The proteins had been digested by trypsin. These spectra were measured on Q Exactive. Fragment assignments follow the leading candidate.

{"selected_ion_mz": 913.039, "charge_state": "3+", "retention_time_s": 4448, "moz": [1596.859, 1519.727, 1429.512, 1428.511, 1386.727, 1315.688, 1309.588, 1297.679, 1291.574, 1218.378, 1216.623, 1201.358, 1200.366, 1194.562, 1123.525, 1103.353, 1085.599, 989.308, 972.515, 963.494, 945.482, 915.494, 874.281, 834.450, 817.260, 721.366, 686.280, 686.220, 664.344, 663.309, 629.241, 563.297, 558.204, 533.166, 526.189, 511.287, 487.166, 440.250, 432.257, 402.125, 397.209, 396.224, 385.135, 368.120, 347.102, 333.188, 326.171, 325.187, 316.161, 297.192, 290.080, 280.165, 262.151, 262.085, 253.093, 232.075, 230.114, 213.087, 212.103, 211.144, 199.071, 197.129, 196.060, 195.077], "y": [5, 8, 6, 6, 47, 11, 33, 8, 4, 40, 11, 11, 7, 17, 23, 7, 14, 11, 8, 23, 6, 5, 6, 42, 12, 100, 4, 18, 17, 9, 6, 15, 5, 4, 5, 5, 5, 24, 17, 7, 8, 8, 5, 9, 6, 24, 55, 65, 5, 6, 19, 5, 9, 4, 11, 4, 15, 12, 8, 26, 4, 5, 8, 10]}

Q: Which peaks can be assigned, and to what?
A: PI internal 211.14, DP internal 213.09, AC[+57.0215] internal 232.08, b2 253.09, C[+57.0215]E-CO internal 262.09, y2 262.15, C[+57.0215]E internal 290.08, y3-NH3 316.16, DPI internal 326.17, y3 333.19, DAC[+57.0215] internal 347.10, b3 368.12, PIDA internal 397.21, GDND internal 402.13, y4 432.26, b5 526.19, y5 563.30, y6 664.34, b6 686.22, PIDAC[+57.0215]E internal 686.28, y7 721.37, b7 817.26, y8 834.45, b8 874.28, y9-H2O 945.48, y9 963.49, b9 989.31, b10 1103.35, y10 1123.53, y11 1194.56, b11-H2O 1200.37, b11-NH3 1201.36, b11 1218.38, y12-H2O 1291.57, y12 1309.59, b13 1428.51, b13 13C 1429.51, y14 1519.73

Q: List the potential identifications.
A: DHDTGC[+57.0215]MGDNDPIDAC[+57.0215]EIGTMVASR (confidence 0.99)

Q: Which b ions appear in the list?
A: b2, b3, b5, b6, b7, b8, b9, b10, b11 and b13.

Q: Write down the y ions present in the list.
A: y2, y3, y4, y5, y6, y7, y8, y9, y10, y11, y12 and y14.